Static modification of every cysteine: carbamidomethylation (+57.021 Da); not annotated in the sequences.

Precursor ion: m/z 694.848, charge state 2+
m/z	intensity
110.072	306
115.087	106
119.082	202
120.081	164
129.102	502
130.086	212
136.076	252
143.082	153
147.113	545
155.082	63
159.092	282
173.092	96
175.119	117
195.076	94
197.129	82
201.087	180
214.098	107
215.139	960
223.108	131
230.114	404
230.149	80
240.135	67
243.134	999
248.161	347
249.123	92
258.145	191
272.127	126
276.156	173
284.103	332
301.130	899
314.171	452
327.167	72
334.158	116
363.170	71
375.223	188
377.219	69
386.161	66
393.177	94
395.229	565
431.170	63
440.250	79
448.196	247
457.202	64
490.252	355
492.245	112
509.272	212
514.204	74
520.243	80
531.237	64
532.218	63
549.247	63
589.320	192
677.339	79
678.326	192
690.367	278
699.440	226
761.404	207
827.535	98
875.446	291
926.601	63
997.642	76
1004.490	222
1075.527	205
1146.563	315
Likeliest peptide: LEAAENATVDVEK
How sure: very high, 99%
Cleavages seen: 11 of 12
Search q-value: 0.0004
Measured neutral mass: 1387.681 Da
Residues whose order the peaks leave open: L1-E2
Ions assigned:
* 147.113 = y(1)
* 276.156 = y(2)
* 375.223 = y(3)
* 490.252 = y(4)
* 589.320 = y(5)
* 690.367 = y(6)
* 761.404 = y(7)
* 875.446 = y(8)
* 1004.490 = y(9)
* 1075.527 = y(10)
* 1146.563 = y(11)
* 243.134 = b(2)
* 314.171 = b(3)
* 129.102 = y(1)-H2O
* 130.086 = y(1)-NH3
* 258.145 = y(2)-H2O
* 215.139 = a(2)
* 115.087 = internal AA-CO
* 143.082 = internal AA
* 155.082 = internal AT-H2O
* 173.092 = internal AT
* 201.087 = internal EA
* 272.127 = internal EAA

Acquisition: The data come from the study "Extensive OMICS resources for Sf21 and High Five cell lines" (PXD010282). The study covers Spodoptera frugiperda and Trichoplusia ni. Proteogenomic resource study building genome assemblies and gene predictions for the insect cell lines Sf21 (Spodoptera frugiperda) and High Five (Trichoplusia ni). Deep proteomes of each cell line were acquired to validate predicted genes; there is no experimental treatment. Sample conditions: strain: Sf21; material: cells; extract: tryptic peptides, high pH reversed-phase prefractionated; method: MaxQuant Andromeda peak list, HCD FTMS. Cleaved with trypsin. Multiply charged fragments may be listed at their singly charged m/z, since the data were charge-deconvoluted.